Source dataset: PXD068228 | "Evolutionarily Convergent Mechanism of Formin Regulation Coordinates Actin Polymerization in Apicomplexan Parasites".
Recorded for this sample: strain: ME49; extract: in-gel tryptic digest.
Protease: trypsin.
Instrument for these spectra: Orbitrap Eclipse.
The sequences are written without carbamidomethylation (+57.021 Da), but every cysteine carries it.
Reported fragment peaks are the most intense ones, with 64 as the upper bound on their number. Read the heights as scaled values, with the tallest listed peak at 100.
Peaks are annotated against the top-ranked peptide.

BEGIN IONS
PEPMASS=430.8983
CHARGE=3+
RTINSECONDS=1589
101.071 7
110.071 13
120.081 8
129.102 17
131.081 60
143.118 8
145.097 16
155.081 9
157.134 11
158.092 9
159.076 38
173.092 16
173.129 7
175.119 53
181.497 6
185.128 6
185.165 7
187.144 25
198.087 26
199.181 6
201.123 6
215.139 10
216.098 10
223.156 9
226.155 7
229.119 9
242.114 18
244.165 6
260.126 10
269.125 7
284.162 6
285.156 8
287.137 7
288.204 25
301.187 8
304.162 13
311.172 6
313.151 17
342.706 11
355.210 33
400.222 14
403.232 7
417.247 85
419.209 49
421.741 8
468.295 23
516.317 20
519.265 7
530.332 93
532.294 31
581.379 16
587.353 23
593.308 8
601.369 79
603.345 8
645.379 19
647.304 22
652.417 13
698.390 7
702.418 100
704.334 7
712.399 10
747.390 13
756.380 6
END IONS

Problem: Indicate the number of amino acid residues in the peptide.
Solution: The peptide is 11 residues long.

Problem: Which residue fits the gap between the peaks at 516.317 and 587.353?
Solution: Taking the difference yields 71.036, in agreement with alanine (A), residue mass 71.037.

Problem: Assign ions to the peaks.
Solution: 101.07 Imm-Q, 120.08 Imm-F, 158.09 y1-NH3, 175.12 y1, 288.20 y2, 400.22 y3-NH3, 417.25 y3, 516.32 y4, 519.27 b4, 587.35 y5, 698.39 y6-NH3, 704.33 b6

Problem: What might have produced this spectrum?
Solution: KFNEGQAVEIR
Probability: 99%
Apparently also in the isolation window: SATAILER, 2+, precursor 430.75. Ions: 159.08 b2, 260.13 b3, 304.16 y2, 530.33 y4, 601.37 y5, 702.42 y6